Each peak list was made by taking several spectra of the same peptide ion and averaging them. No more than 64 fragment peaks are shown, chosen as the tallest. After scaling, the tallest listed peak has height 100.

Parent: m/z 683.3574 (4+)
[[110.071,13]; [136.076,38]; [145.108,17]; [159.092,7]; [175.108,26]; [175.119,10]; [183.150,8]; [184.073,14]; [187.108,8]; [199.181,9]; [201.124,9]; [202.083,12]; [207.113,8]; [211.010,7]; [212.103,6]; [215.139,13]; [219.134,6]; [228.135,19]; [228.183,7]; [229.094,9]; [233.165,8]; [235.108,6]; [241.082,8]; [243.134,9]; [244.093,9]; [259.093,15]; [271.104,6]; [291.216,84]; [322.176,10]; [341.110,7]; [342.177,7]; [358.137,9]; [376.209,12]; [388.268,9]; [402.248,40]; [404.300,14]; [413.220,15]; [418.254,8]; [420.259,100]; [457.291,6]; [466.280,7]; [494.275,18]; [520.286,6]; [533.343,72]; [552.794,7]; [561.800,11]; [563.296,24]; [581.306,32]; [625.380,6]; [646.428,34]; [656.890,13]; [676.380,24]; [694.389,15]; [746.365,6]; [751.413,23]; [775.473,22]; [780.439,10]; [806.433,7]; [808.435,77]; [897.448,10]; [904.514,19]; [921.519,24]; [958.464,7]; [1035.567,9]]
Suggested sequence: [+144.1021]-TTFSLGGLNSSFINNEEELIEK[+144.1021] (near certain, 99%)
PTMs: an iTRAQ 4-plex tag on the N-terminus and an iTRAQ 4-plex tag on K22 | Elemental formula: C115[13C]6H192N28[15N]2O41 | Monoisotopic mass: 2729.4003 Da | Explained intensity: 72% | Backbone bonds with an ion: 13 of 21
Identified fragments: 145.108 is whole tag | 184.073 is internal NS-H2O | 201.124 is internal SL | 202.083 is internal NS | 207.113 is internal FS-CO | 215.139 is internal EL-CO | 228.135 is internal LN | 229.094 is internal NN | 235.108 is internal FS | 241.082 is internal EE-H2O | 243.134 is internal EL | 244.093 is internal NE | 259.093 is internal EE | 291.216 is y1 | 342.177 is internal INN | 358.137 is internal NNE | 402.248 is y2-H2O | 420.259 is y2 | 466.280 is a3 | 494.275 is b3 | 533.343 is y3 | 563.296 is b4-H2O | 581.306 is b4 | 646.428 is y4 | 676.380 is b5-H2O | 694.389 is b5 | 751.413 is b6 | 775.473 is y5 | 780.439 is a7 | 808.435 is b7 | 904.514 is y6 | 921.519 is b8 | 1035.567 is b9

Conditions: The sample derives from Plasmodium falciparum. Acquired with HCD fragmentation.